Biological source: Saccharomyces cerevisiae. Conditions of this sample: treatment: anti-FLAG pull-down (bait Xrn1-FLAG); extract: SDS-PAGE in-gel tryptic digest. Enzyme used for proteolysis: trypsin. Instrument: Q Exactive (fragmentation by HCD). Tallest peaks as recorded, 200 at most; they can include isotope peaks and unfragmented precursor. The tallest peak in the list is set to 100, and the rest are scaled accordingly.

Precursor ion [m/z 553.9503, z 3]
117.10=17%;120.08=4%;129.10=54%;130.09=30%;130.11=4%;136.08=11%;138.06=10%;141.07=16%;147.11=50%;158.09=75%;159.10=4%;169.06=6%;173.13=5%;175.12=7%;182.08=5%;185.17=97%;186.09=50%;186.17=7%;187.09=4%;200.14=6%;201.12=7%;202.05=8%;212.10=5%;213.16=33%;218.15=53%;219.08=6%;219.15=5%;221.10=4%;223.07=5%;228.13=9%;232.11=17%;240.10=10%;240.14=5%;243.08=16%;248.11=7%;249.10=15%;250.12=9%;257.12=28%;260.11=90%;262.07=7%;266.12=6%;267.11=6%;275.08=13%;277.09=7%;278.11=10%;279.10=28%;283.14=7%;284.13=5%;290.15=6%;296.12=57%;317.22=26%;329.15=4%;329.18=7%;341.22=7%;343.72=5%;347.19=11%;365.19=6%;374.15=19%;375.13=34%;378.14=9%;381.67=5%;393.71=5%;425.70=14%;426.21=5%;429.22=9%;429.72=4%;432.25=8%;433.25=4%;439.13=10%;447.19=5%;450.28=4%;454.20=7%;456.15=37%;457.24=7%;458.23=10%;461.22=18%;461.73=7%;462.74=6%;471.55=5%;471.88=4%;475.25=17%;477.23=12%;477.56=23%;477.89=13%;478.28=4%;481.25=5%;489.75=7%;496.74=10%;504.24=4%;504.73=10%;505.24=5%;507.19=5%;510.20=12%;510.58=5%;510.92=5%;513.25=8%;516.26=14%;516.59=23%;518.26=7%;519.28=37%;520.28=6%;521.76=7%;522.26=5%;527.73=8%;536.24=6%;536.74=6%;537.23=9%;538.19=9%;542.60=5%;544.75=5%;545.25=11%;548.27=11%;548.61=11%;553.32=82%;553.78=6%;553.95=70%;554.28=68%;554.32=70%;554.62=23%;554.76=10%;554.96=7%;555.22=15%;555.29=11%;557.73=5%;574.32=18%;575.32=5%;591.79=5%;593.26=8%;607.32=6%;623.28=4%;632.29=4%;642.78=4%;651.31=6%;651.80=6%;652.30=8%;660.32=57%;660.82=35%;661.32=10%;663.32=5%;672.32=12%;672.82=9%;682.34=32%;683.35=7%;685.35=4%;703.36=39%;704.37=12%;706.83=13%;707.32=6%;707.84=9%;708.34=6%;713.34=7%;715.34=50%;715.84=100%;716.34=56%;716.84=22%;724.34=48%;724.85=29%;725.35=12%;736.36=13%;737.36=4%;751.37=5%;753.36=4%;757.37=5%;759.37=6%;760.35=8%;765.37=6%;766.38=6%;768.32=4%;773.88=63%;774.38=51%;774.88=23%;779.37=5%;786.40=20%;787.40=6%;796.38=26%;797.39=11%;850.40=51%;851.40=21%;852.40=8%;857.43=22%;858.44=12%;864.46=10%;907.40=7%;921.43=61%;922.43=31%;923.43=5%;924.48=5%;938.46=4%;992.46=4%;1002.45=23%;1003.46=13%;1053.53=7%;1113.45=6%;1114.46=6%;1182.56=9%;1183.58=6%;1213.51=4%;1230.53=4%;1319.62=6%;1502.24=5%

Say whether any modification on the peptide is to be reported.
Modifications to report: none.

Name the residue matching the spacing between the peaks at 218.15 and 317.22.
The gap comes to 99.07. The residue that fits is valine (V), residue mass 99.07.

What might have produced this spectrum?
IVQHEEKNYSDVAK (0.99)

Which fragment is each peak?
y1	147.11
y2	218.15
y3	317.22
y4	432.25
y5	519.28
y6	682.34
y7	796.38
y8	924.48
y8 2+	462.74
y9	1053.53
y10	1182.56
y10 2+	591.79
y11	1319.62
y11 2+	660.32
y12 2+	724.34
y13 2+	773.88
y13 3+	516.26
b2	213.16
b3	341.22
b4	478.28
b5	607.32
b6	736.36
b7	864.46
b8 2+	489.75
b11 2+	672.32
b13 2+	757.37
y1-H2O	129.10
y1-NH3	130.09
y2-H2O	200.14
y2-NH3	201.12
y9-H2O 2+	518.26
y11-H2O 2+	651.31
y11-NH3 2+	651.80
y12-H2O 2+	715.34
y12-NH3 2+	715.84
y13-NH3 2+	765.37
b11-H2O 2+	663.32
b12-NH3 2+	713.34
a2	185.17
a4	450.28
prec-NH3 3+	548.27
prec 3+	553.95
int(VQ)	228.13
int(HE-H2O)	249.10
int(NY-CO)	250.12
int(QH)	266.12
int(HE)	267.11
int(NY)	278.11
int(VQH)	365.19
imm Y	136.08
y1-H2O isotope	130.11
a2 isotope	186.17
y2 isotope	219.15
y13 3+ isotope	516.59
y5 isotope	520.28
prec-NH3 3+ isotope	548.61
y11-NH3 2+ isotope	652.30
y11 2+ isotope	660.82
y11 2+ 2nd isotope	661.32
b11 2+ isotope	672.82
y6 isotope	683.35
y12-NH3 2+ isotope	716.34
y12-NH3 2+ 2nd isotope	716.84
y12 2+ isotope	724.85
y12 2+ 2nd isotope	725.35
b6 isotope	737.36
y13 2+ isotope	774.38
y13 2+ 2nd isotope	774.88
y7 isotope	797.39
Probable second peptide in the scan: NAAM(+15.99)EVQEAK (2+), giving b2 186.09, b3 257.12, y3 347.19, y4 475.25, y5 574.32, y6 703.36, y7 850.40, y8 921.43